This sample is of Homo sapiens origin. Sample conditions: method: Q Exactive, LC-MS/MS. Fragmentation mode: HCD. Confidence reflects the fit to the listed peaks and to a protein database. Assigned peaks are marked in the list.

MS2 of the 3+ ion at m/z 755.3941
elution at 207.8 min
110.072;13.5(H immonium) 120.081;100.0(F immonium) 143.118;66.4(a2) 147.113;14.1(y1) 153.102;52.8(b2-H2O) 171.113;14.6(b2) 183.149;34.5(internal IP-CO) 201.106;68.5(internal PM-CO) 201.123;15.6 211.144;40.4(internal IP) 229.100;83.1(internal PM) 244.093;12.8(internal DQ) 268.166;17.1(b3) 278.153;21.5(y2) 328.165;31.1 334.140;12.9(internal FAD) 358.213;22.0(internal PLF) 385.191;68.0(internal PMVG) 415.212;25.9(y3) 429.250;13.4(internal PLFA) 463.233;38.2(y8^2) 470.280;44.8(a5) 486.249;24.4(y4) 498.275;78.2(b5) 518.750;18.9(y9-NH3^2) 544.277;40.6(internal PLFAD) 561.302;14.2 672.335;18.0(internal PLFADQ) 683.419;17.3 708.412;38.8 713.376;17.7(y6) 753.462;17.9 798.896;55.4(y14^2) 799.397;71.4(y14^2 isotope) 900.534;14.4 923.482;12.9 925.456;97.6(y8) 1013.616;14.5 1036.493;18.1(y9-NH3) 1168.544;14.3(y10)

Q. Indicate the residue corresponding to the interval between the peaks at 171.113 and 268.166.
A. The difference is 97.053, which corresponds to proline (P), residue mass 97.053.

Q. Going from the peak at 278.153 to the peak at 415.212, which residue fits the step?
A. The residue matching the gap of 137.059 is histidine (H), residue mass 137.059.

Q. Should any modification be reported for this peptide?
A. No, there is none to report.

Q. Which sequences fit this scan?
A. {"GIPMVGIPLFADQPDNIAHMK": 0.99}

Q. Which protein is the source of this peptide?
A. UDP-glucuronosyltransferase 2B7 (UGT2B7, P16662), residues 387 to 407.

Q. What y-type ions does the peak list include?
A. y1, y2, y3, y4, y6, y8, y10 and y14.